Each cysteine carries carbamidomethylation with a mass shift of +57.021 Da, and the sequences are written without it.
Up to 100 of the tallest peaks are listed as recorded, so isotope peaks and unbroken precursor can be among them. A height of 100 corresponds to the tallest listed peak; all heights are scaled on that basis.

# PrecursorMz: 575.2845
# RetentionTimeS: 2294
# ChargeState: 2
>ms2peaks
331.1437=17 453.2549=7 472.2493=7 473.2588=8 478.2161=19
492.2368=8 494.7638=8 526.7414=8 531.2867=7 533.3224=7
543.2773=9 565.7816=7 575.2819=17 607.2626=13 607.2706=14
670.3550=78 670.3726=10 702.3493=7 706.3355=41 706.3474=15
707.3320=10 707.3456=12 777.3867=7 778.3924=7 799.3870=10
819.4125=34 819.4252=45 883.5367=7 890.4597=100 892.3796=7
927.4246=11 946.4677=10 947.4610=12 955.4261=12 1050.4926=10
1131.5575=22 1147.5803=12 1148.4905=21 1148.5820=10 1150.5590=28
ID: VCAIVDESTR (confidence 99%)
Elemental formula: C46H80N14O18S; Share of listed intensity explained: 36%; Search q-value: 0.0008; Protein: DNA helicase (A0A6M4BCY3); Position in protein: 147-156; Precursor neutral mass: 1148.554 Da
Peak labels:
mz,ion
492.2368,y4
607.2706,y5
706.3355,y6
819.4252,y7
890.4597,y8
1050.4926,y9
331.1437,b3
575.2819,prec(2+)

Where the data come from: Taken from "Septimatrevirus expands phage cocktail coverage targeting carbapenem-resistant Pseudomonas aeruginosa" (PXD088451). Protease for the digest: trypsin. MS/MS acquired on timsTOF HT.